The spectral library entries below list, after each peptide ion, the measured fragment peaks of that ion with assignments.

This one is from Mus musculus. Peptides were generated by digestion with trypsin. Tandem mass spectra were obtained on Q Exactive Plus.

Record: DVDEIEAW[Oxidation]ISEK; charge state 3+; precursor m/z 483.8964
101.071, 29 | 102.055, 43 immonium E | 104.053, 27 | 110.071, 11 | 120.081, 90 | 127.086, 11 | 128.107, 16 | 129.102, 46 y1-H2O | 130.050, 8 | 130.086, 28 y1-NH3 |
136.076, 31 | 147.112, 44 y1 | 155.081, 7 | 157.133, 9 | 158.060, 8 | 166.085, 9 | 169.097, 9 | 175.086, 70 | 175.119, 10 | 185.092, 7 |
185.128, 7 | 187.107, 100 a2 | 197.128, 9 | 201.124, 8 | 213.086, 11 | 215.102, 34 b2 | 215.138, 11 | 217.081, 29 | 227.138, 11 | 231.096, 19 |
232.140, 6 | 240.134, 10 | 243.133, 9 | 245.076, 50 | 255.133, 8 | 257.092, 7 | 258.144, 8 y2-H2O | 268.164, 8 | 274.117, 19 | 276.155, 7 y2 |
288.169, 9 | 319.197, 7 | 330.128, 24 b3 | 344.182, 9 | 358.161, 8 int. DEI | 363.187, 56 y3 | 368.192, 9 | 397.206, 7 | 415.218, 9 | 429.246, 7 |
430.232, 9 | 447.257, 9 | 459.174, 35 b4 | 476.271, 54 y4 | 528.302, 7 | 587.346, 10 | 594.323, 26 | 607.316, 6 | 635.313, 19 | 678.344, 29 y5 |
749.382, 36 y6 | 823.434, 8 | 878.419, 27 y7 | 920.482, 10
Certainty: 90%